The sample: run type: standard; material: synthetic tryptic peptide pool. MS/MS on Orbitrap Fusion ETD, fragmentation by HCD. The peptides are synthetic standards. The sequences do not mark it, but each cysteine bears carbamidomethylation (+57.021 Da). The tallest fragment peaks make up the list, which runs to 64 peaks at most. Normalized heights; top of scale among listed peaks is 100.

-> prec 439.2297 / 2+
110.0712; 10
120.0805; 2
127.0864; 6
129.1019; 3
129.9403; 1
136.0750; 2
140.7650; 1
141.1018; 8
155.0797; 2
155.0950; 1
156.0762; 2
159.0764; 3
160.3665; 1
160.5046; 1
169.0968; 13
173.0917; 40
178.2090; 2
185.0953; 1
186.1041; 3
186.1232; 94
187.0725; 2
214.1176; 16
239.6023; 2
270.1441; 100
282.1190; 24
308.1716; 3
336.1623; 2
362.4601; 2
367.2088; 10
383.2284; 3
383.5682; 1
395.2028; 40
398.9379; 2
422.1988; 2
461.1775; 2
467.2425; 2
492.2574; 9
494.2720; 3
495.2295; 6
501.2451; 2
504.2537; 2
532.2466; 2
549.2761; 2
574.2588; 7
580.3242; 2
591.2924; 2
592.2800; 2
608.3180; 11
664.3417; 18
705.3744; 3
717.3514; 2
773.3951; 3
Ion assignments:
- 110.07: imm H
- 155.08: y2-H2O
- 173.09: y2
- 186.12: a2
- 214.12: b2
- 239.60: b5-NH3²⁺
- 270.14: y3
- 282.12: int(SGH)
- 308.17: int(GHL)
- 383.23: y4
- 395.20: int(SGHL)
- 495.23: b5
- 591.29: b6-NH3
- 608.32: b6
- 664.34: y7
- 705.37: b7
Candidate sequences:
1. NVSGHLPPG [98%]
Mods: none; Formula: C38H60N12O12; Cleavages seen: 4 of 8; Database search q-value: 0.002; Precursor neutral mass: 876.445 Da; Specificity: one end was not made by the enzyme; Residues whose order the peaks leave open: N1-V2, S3-H5, P8-G9